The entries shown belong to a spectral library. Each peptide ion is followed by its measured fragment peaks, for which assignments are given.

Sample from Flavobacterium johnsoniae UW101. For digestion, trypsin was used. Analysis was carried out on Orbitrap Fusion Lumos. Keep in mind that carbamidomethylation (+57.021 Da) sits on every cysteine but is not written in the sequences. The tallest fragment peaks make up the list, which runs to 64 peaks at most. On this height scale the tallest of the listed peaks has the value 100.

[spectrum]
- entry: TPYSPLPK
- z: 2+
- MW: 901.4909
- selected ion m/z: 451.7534
110.071   8%
129.102   11% y1-H2O
130.086   10% y1-NH3
136.075   19% immonium Y
143.118   100%
147.113   18% y1
157.133   5%
171.113   40% a2
178.217   3%
181.134   5%
183.149   4%
185.092   3%
186.087   4%
199.108   10% b2
199.144   23%
207.113   6%
217.082   4%
223.108   3%
226.155   8% y2-H2O
233.128   16%
244.165   61% y2
251.102   4%
251.150   5%
253.093   9%
260.197   10%
261.123   7%
262.139   6%
270.145   3%
273.120   4%
288.155   3%
298.177   5% int(SPL)
330.145   6% int(PYS-H2O)
344.160   3% b3-H2O
348.156   10% int(PYS)
354.177   4%
357.250   3% y3
361.245   17%
392.224   3% y7-H2O^2
399.198   14%
401.229   30% y7^2
414.215   8%
433.246   4%
449.203   4% b4
454.302   18% y4
460.312   3%
512.283   5%
529.239   4%
530.297   5%
541.335   27% y5
547.345   15%
558.292   6% int(PYSPL)
608.314   5%
642.320   3%
675.344   15%
675.403   4%
686.391   5% y6-H2O
704.398   37% y6
709.363   10%
714.413   3%
715.401   6%
732.425   55%
801.453   10% y7
806.415   13%
877.501   3%
Est. probability: 99%

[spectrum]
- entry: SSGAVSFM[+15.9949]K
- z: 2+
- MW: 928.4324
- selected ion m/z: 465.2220
101.070   9%
102.054   23%
107.151   7%
110.071   23%
120.080   13% immonium F
128.107   14%
129.065   54%
129.102   91% y1-H2O
130.085   16% y1-NH3
136.075   14%
142.068   9%
143.117   8%
145.060   10%
147.076   92% a2
147.112   37% y1
157.060   29% b2-H2O
159.091   23%
169.060   11%
171.112   10%
175.071   60% b2
175.119   20%
178.219   9%
187.089   15%
194.118   8%
214.082   84% b3-H2O
216.098   21% int(SGA)
230.149   19% y2-CH4SO
232.092   27% b3
240.134   11% int(AVS-H2O)
258.144   18% int(AVS)
267.108   21%
275.134   10% a4
278.098   11%
285.118   18% b4-H2O
286.538   9%
294.148   49% y2
297.155   10%
298.118   16%
302.591   9%
303.130   18% b4
306.094   26%
316.166   10%
350.217   17%
377.217   19% y3-CH4SO
413.214   33%
433.239   12%
441.216   26% y3
460.250   16%
528.247   80% y4
559.318   23%
563.317   51% y5-CH4SO
588.346   11%
614.384   31%
625.365   35%
627.316   58% y5
634.353   21% y6-CH4SO
672.403   59%
691.375   100% y7-CH4SO
698.352   19% y6
713.374   15%
755.374   60% y7
801.445   23%
817.368   37%
915.483   9%
Est. probability: 99%

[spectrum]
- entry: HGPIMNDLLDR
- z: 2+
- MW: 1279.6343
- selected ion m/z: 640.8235
120.080   6%
120.443   4%
124.249   3%
129.102   7%
132.704   3%
135.887   3%
136.075   10%
140.538   4%
143.117   4%
147.112   6%
155.081   10% int(GP)
158.679   4%
158.874   4%
167.092   23% a2
175.118   33% y1
178.061   5%
183.149   10% int(PI-CO)
195.087   83% b2
195.466   4%
199.864   4%
211.143   5% int(PI)
217.118   6%
248.133   4%
273.118   8% y2-NH3
275.269   5%
287.393   5%
290.144   5% y2
391.096   5%
396.887   5%
403.232   5% y3
516.312   20% y4
537.776   6%
543.783   11% y9^2
569.776   6%
631.821   12% precursor-H2O^2
745.385   16% y6
765.332   10% b7
798.414   7%
876.425   30% y7
966.545   6%
989.506   17% y8
995.459   6%
1052.481   6%
1086.557   100% y9
1143.579   79% y10
Est. probability: 99%

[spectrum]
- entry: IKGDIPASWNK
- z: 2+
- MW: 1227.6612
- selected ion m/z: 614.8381
129.102   100% y1-H2O
130.086   3% y1-NH3
143.117   16%
147.112   9% y1
171.112   16%
197.164   3%
201.123   8% int(DI-CO)
225.160   3% b2-NH3
229.117   5% int(DI)
242.186   9% b2
243.108   3%
243.134   3%
244.129   5% y2-NH3
256.129   4% int(PAS)
261.155   10% y2
272.159   2%
286.139   26%
300.156   3%
301.150   4% int(KGD)
341.181   2%
358.161   3%
359.192   20%
369.214   2% int(IPAS)
371.227   3%
386.240   3% a4
414.235   16% b4
442.229   8%
447.235   7% y3
470.224   4%
499.324   4% a5
527.318   6% b5
534.267   9% y4
539.225   3%
549.782   2% y10-NH3^2
556.251   3% int(PASWN)
557.238   4%
558.296   22% y10^2
574.258   2%
601.294   10%
605.303   5% y5
684.345   4% y6-H2O
685.333   5% y6-NH3
699.347   2%
700.361   17%
702.357   65% y6
709.331   2%
727.342   3%
782.442   2% b8
811.396   4%
812.384   3%
815.439   22% y7
829.404   22%
843.468   4%
855.433   5%
886.472   2%
930.467   4% y8
942.489   11%
969.478   2% y9-H2O
970.467   3% y9-NH3
987.489   67% y9
1040.493   3%
1057.515   24%
1115.584   5% y10
1128.551   10%
Est. probability: 99%

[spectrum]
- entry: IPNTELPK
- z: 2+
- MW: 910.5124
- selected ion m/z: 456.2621
99.639   4%
103.940   4%
120.080   7%
129.102   27% y1-H2O
146.357   6%
147.112   15% y1
166.060   6%
168.023   7%
171.061   7%
178.217   8%
179.570   6%
207.181   6%
212.102   28% int(PN)
216.097   10% int(NT)
226.154   21% y2-H2O
231.097   9% int(TE)
244.165   55% y2
283.672   8%
313.147   9% int(PNT)
334.656   7%
357.250   10% y3
390.715   8% y7-H2O^2
391.208   23% y7-NH3^2
399.721   100% y7^2
425.165   10%
442.193   29% int(PNTE)
527.282   10% a5
537.267   15% b5-H2O
555.276   31% b5
587.338   35% y5
701.381   57% y6
729.887   8%
798.433   44% y7
Est. probability: 99%